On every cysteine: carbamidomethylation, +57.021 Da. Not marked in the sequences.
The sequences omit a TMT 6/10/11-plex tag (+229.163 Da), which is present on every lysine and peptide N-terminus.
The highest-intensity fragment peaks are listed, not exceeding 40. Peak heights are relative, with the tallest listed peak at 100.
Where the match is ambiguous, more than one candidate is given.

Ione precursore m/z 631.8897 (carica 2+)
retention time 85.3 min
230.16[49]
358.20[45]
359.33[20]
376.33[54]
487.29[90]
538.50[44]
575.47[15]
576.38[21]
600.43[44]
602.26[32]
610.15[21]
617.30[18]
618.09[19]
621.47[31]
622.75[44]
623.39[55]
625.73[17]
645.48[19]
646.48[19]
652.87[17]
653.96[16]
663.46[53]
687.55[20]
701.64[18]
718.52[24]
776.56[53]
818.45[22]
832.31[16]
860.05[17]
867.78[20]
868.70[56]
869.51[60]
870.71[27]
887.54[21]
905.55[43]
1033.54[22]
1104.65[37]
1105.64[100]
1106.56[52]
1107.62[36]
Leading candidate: QEISSLK
How sure: probable
Runners-up: QELSSLK (outside chance)
Mass alone cannot separate the I and L versions.
PTMs: only the fixed ones
Intensity explained: 42%
Bonds covered: 5 of 6
Residues whose order the peaks leave open: S5-L6
Identified fragments (first sequence):
487.29 → b2
869.51 → b6-H2O
376.33 → y1
663.46 → y4
776.56 → y5
358.20 → b1
600.43 → b3
622.75 → prec-H2O++
905.55 → y6
887.54 → b6
576.38 → y3
687.55 → b4
646.48 → y4-NH3
645.48 → y4-H2O

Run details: This one is from Homo sapiens. Protease used: trypsin. The mass spectrometer used was Orbitrap Fusion, with CID as the fragmentation method. Fragment masses are of low resolution, good to about 0.5 m/z.